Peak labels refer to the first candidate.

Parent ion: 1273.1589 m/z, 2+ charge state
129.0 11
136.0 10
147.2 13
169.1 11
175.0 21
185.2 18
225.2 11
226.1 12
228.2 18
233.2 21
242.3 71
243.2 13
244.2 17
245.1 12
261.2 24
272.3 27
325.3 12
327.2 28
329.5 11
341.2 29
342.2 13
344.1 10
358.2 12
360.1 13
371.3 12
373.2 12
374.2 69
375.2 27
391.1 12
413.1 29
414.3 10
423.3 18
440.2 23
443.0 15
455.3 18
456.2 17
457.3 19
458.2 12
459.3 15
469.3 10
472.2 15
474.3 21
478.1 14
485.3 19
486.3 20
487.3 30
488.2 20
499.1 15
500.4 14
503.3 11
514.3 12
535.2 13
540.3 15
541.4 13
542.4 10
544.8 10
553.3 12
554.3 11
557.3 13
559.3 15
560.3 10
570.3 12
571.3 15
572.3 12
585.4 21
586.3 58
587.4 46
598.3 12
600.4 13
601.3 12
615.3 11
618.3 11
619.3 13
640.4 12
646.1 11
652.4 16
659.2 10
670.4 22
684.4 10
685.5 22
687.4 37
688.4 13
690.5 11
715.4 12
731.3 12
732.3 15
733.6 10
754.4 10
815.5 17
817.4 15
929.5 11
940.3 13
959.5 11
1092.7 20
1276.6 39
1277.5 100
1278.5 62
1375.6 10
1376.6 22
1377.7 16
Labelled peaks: {"b2": 242.3, "y14": 1276.6, "b3": 341.2, "y2": 272.3, "y1": 175.0, "b5": 585.4, "y12": 1092.7, "y9": 815.5, "a7": 817.4, "a5": 557.3, "y6": 570.3, "y3": 371.3, "y11": 929.5, "b2-NH3": 225.2, "Y immonium": 136.0, "y7-NH3": 684.4, "y15": 1375.6}
Rank 1: IQVDEPYILVVPSYGGGGMAGAVPR
Conf.: very high
PTMs: none
Formula: C115H181N29O34S
Calculated mass: 2544.3046 Da
Explained intensity: 19%
Bond coverage: 12 of 24
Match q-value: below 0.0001
Neutral mass: 2544.303 Da
Order taken from the database: I1-Q2, D4-E5, P6-V10, P12-S13, G17-M19, A20-A22

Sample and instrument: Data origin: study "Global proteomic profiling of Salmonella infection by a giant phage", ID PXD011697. Sample details: organism: Salmonella enterica serovar Typhimurium; material: cells; medium: M9CA medium with glucose. Digestion was done with trypsin. Data were collected on Orbitrap Fusion Lumos. Fragment masses are of low resolution, good to about 0.5 m/z.